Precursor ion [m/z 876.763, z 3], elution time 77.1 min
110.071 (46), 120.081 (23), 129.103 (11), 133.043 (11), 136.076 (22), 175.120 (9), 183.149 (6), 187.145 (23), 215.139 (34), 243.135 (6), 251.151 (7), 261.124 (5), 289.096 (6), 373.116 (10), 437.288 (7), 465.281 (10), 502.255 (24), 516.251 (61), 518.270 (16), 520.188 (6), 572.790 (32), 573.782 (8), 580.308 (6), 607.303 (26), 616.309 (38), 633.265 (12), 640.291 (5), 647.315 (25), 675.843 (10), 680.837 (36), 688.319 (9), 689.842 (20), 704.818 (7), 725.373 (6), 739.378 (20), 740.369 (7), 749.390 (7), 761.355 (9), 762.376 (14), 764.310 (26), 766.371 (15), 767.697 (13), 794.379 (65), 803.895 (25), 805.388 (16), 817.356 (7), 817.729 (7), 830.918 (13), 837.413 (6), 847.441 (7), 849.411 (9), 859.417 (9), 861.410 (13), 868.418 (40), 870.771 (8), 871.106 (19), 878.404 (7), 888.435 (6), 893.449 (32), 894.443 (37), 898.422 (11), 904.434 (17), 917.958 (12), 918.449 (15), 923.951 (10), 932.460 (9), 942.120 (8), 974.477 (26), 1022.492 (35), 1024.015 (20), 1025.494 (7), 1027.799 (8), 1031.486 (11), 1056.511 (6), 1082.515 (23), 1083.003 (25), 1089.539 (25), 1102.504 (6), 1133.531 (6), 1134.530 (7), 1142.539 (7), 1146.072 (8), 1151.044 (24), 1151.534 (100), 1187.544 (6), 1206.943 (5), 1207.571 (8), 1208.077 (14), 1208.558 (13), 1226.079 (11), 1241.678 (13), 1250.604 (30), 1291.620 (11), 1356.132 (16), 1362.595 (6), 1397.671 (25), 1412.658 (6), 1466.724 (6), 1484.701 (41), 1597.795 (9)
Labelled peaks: y1 +R = 175.120; y4 +NQT = 518.270; y5 +E = 647.315; y6 +F = 794.379; y7 +V = 893.449; y8 +E = 1022.492; y9 +E = 1151.534; y10 +V = 1250.604; y11 +F = 1397.671; y12 +S = 1484.701; y13 +L = 1597.795; y19++ = 1082.515; y20++ +H = 1151.044; y21++ +L = 1207.571; y21+++ = 805.388; b2 +TL = 215.139; b4 +LH = 465.281; b5 +D = 580.308; b7 +AD = 766.371; b8 +A = 837.413; b9 +G = 894.443; b10 +H = 1031.486; b10++ = 516.251; b11++ +L = 572.790; b12++ +S = 616.309; b13++ +F = 689.842; b14++ +V = 739.378; b15++ +E = 803.895; b16++ +E = 868.418; b17++ +V = 917.958; y9-H2O = 1133.531; b12-H2O++ = 607.303; b13-H2O++ = 680.837; b16-H2O++ = 859.417; a2 = 187.145; a4 = 437.288; precursor-H2O+++ = 870.771; int(LH) = 251.151; imm. H = 110.071; imm. F = 120.081; precursor-H2O+++ isotope = 871.106; y9-H2O isotope = 1134.530; y21++ isotope = 1208.077
Proposed peptides:
  TLLHDADAGHLSFVEEVFENQTR (0.99)
Formula: C115H174N32O39 | Intensity explained: 63% | Backbone bonds with an ion: 18 of 22 | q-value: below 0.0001 | Protein match: Dysferlin (Dysf, Q9ESD7) | Precursor neutral mass: 2627.267 Da | Residues the ladder does not order: T1-L2, A6-D7, N20-T22

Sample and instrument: Taxonomy: Mus musculus. The study asks how loss of TNFα in muscle affects myoblast differentiation and which proteins in the TNFα pathway change. Primary myoblasts from floxed control and TNFα conditional knockout mice were differentiated for 2 days, and their nuclear and cytoplasmic proteins were profiled separately. The peptides come from proteins digested with trypsin. The instrument was Orbitrap Exploris 480, and the fragmentation method was HCD.